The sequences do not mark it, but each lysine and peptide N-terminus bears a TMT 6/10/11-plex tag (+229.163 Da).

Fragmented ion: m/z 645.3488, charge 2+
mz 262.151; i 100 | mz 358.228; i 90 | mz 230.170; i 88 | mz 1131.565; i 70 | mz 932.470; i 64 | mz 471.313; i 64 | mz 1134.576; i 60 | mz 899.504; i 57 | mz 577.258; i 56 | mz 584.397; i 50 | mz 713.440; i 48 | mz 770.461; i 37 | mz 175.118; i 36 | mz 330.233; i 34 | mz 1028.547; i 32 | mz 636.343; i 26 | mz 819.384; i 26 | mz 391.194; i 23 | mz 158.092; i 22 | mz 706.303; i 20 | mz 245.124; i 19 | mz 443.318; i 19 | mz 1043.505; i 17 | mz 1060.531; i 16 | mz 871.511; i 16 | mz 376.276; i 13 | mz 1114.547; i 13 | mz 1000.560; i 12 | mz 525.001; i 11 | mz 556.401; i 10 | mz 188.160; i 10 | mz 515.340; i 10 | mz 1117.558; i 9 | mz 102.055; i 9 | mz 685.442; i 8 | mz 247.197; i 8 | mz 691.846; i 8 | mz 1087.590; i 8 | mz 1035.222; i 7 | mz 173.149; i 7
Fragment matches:
- 175.118: y1 +R
- 262.151: y2 +S
- 391.194: y3 +E
- 577.258: y5 +GE
- 706.303: y6 +E
- 819.384: y7 +L
- 932.470: y8 +L
- 358.228: b1 +Q
- 471.313: b2 +L
- 584.397: b3 +L
- 713.440: b4 +E
- 770.461: b5 +G
- 899.504: b6 +E
- 1028.547: b7 +E
- 158.092: y1-NH3
- 245.124: y2-NH3
- 330.233: a1
- 443.318: a2
- 556.401: a3
- 685.442: a4
- 871.511: a6
- 636.343: parent-H2O^2+
- 102.055: immonium E
- 230.170: intact tag
Candidate sequences:
1. QLLEGEESR, 99%
PTMs: only the fixed ones | Precursor mass error: +0.4 ppm | Matched intensity: 77% | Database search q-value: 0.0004 | Measured neutral mass: 1288.683 Da

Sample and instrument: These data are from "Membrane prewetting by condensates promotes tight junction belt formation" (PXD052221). The sample originates from Canis lupus familiaris. Enzyme: trypsin. The measurements were made on Orbitrap Fusion Lumos.